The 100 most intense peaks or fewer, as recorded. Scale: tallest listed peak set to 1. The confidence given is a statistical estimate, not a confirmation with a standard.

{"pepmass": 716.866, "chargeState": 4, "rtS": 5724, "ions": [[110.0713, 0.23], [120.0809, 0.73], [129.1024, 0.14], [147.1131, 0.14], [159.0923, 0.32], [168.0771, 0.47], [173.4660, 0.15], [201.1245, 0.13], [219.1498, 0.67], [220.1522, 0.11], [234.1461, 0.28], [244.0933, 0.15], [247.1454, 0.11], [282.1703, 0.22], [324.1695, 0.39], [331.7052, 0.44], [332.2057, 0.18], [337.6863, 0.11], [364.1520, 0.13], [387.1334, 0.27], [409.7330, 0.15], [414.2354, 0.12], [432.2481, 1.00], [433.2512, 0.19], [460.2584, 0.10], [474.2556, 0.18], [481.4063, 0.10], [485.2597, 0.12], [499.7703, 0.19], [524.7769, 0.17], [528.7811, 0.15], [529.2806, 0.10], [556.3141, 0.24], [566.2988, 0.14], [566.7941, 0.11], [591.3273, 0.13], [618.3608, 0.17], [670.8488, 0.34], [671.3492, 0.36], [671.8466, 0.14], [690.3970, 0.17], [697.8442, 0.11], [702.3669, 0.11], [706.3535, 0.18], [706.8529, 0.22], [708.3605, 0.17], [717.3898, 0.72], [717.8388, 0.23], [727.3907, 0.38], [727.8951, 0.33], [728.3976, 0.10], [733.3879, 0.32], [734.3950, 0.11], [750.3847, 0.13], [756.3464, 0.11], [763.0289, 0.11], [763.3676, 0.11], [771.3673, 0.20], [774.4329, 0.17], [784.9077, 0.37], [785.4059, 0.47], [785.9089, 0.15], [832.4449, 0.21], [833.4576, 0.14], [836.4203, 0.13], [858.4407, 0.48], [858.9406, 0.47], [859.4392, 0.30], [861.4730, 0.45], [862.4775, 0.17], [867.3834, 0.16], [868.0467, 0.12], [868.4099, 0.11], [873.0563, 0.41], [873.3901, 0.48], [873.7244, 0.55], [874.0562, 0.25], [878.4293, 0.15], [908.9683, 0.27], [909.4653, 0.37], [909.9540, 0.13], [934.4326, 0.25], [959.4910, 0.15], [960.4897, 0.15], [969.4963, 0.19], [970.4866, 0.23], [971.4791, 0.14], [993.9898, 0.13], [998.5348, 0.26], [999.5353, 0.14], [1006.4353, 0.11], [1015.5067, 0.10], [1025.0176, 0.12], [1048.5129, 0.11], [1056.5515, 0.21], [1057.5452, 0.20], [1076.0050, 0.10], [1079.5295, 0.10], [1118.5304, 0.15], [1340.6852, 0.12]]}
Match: HK[Carboxymethyl]PGIVQETTFDLGGDIHSGTALPTSK (0.75)
Assigned peaks:
- immonium H, 110.0713
- immonium F, 120.0809
- y1-H2O, 129.1024
- y1, 147.1131
- y3-H2O^2+, 159.0923
- y2, 234.1461
- b2, 324.1695
- TFD internal, 364.1520
- b7^2+, 409.7330
- y4-H2O, 414.2354
- y4, 432.2481
- y4 13C, 433.2512
- b8^2+, 474.2556
- y15^3+, 485.2597
- y10^2+, 499.7703
- b9^2+, 524.7769
- y11^2+, 556.3141
- b10-H2O^2+, 566.2988
- b5, 591.3273
- y14^2+, 670.8488
- y14^2+ 13C, 671.3492
- y14^2+ 13C2, 671.8466
- b6, 690.3970
- b12-NH3^2+, 697.8442
- b12^2+, 706.3535
- b12^2+ 13C, 706.8529
- y15^2+, 727.3907
- y15^2+ 13C, 727.8951
- y15^2+ 13C2, 728.3976
- b21^3+, 750.3847
- y8, 774.4329
- y16^2+, 784.9077
- y16^2+ 13C, 785.4059
- y16^2+ 13C2, 785.9089
- y17^2+, 858.4407
- y17^2+ 13C, 858.9406
- y17^2+ 13C2, 859.4392
- y9, 861.4730
- y9 13C, 862.4775
- b16-H2O^2+, 868.4099
- y18^2+, 908.9683
- y18^2+ 13C, 909.4653
- y19^2+, 959.4910
- b18-NH3^2+, 993.9898
- y10, 998.5348
- y10 13C, 999.5353
- y20-NH3^2+, 1015.5067
- y21-NH3^2+, 1079.5295
- y14, 1340.6852

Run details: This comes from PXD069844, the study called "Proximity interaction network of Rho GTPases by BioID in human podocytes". The sample was taken from Homo sapiens. Proteolysis: trypsin. Spectra from Orbitrap Fusion.